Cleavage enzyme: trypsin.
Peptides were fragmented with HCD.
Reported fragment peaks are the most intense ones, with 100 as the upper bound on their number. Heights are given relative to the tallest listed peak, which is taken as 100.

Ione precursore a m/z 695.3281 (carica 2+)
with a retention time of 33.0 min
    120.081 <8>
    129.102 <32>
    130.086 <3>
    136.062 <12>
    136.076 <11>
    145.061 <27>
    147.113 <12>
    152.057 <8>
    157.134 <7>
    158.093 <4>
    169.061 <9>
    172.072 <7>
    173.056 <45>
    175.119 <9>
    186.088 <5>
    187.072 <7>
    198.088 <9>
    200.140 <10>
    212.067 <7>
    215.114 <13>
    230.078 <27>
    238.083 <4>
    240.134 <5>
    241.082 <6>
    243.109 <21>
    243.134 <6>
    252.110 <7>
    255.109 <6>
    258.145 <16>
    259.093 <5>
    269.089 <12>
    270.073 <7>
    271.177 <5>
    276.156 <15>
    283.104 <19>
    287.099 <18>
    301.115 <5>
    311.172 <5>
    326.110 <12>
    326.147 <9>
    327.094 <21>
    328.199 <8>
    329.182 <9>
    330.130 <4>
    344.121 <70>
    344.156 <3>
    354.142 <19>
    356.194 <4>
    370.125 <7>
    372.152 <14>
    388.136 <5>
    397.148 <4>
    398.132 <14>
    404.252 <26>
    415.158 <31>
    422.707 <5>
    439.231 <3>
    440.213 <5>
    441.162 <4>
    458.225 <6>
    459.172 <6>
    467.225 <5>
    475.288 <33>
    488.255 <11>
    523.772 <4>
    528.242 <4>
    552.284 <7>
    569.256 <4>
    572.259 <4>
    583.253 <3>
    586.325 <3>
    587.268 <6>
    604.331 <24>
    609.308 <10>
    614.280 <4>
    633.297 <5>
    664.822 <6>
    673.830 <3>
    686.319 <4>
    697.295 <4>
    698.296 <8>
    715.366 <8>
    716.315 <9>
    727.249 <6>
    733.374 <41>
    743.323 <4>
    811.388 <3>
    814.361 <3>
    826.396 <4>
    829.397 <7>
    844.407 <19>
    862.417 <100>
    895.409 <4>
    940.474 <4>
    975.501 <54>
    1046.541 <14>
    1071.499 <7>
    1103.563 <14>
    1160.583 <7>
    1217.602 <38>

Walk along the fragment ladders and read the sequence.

At charge 2+, a precursor m/z of 695.3281 gives a neutral mass of 1388.642 Da.

From a start of water plus a proton (19.018), the y ions read from the C-terminal end:
y1 147.113: +128.095 = K
y2 276.156: +129.043 = E
y3 404.252: +128.096 = K
y4 475.288: +71.036 = A
y5 604.331: +129.043 = E
y6 733.374: +129.043 = E
y7 862.417: +129.043 = E
y8 975.501: +113.084 = L/I
y9 1046.541: +71.040 = A
y10 1103.563: +57.022 = G
y11 1160.583: +57.020 = G
y12 1217.602: +57.019 = G
Between the last y ion and the whole peptide (MH+): 172.05 = a gap, perhaps D + G

b ladder from the N-terminus, baseline proton = 1.007:
b(n) 173.056: +172.049 = a gap, perhaps D + G
b(n) 230.078: +57.022 = G
b(n) 287.099: +57.021 = G
b(n) 344.121: +57.022 = G
b(n) 415.158: +71.037 = A
b(n) 528.242: +113.084 = L/I

Together the steps give <172.049>GGGALEEEAKEK, with each open stretch written as its mass. Leu and Ile weigh the same, so both are written L.

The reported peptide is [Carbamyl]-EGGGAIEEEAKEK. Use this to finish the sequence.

172.049: [Carbamyl]-E, 172.048 by calculation
Its calculated mass is 1388.642 Da, and the precursor gives 1388.642.

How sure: 99%
Identified fragments:
y1 +K	147.113
y2 +E	276.156
y3 +K	404.252
y4 +A	475.288
y5 +E	604.331
y6 +E	733.374
y7 +E	862.417
y8 +I	975.501
y8²⁺	488.255
y9 +A	1046.541
y9²⁺	523.772
y10 +G	1103.563
y10²⁺	552.284
y11 +G	1160.583
y12 +G	1217.602
y12²⁺	609.308
b1 +[Carbamyl]-E	173.056
b2 +G	230.078
b3 +G	287.099
b4 +G	344.121
b5 +A	415.158
b6 +I	528.242
y1-H2O	129.102
y1-NH3	130.086
y2-H2O	258.145
y5-H2O	586.325
y6-H2O	715.366
y7-H2O	844.407
y7-H2O²⁺	422.707
b2-H2O	212.067
b3-H2O	269.089
b4-H2O	326.110
b5-H2O	397.148
a1	145.061
precursor-H2O²⁺	686.319
GGG internal	172.072
GGA internal	186.088
AK internal	200.140
EE-H2O internal	241.082
GGGA internal	243.109
IE internal	243.134
EE internal	259.093
EAK-H2O internal	311.172
EAK internal	329.182
EEA internal	330.130
EEE-H2O internal	370.125
EEE internal	388.136
EEAK internal	458.225
EEEA internal	459.172